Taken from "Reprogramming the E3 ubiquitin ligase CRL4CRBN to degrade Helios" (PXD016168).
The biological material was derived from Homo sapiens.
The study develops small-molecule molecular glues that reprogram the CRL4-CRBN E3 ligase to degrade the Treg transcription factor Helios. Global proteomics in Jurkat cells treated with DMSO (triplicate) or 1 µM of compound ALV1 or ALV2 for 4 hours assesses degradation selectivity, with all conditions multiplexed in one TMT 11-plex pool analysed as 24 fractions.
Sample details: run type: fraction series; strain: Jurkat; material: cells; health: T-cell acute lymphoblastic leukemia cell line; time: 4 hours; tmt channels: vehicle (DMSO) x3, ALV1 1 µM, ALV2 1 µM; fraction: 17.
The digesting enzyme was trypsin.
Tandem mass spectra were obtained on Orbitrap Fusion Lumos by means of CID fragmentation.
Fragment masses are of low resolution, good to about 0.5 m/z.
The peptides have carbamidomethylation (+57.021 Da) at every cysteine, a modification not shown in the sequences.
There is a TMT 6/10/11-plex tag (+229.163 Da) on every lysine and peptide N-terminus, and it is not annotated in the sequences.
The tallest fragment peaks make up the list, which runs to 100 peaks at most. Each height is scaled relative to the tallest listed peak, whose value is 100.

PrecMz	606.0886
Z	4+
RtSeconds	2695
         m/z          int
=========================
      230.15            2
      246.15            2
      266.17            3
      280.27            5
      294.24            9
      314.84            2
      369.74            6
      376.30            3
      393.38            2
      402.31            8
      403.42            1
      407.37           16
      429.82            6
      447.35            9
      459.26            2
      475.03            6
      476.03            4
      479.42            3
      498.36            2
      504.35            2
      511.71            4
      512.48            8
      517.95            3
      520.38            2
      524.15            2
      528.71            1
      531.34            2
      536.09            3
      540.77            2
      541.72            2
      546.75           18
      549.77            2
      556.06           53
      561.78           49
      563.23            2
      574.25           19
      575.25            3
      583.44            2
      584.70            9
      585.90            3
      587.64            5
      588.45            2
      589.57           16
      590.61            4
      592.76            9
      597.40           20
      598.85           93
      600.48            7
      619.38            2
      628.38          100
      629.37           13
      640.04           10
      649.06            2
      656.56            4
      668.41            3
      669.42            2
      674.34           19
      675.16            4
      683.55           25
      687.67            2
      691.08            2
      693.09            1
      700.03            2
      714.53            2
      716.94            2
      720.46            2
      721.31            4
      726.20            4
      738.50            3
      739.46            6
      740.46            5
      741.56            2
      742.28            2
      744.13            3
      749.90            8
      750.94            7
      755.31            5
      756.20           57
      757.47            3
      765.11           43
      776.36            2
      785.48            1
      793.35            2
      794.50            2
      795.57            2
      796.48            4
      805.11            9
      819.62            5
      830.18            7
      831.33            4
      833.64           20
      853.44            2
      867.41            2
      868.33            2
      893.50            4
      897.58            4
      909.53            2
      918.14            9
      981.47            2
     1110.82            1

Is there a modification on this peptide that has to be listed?
No, none to report.

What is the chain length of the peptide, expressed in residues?
Length: 18 residues.

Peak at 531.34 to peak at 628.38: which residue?
Observed difference: 97.04. Matching residue: proline (P). Residue mass: 97.05.

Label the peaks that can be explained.
628.38 → y6
598.85 → b12+++ or y11-H2O++
556.06 → b6++ or b11+++
765.11 → b10++
683.55 → b9++
833.64 → b11++
674.34 → b14+++ or b9-H2O++
407.37 → b3++
629.37 → y6 M+1
640.04 → b8++
805.11 → y15++
294.24 → b1++
918.14 → y17++
447.35 → y8++
749.90 → b17+++
512.48 → b5++
402.31 → y4
587.64 → b1
897.58 → b12++
738.50 → y7-H2O
700.03 → y13++
588.45 → b1 M+1
531.34 → y5
403.42 → y4 M+1

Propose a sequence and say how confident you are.
#1 KPEPLSPASYHQPEGVAR 99%

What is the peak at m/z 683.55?
m/z 683.55 corresponds to b9++, i.e. the first 9 residues (KPEPLSPAS), charge 2+.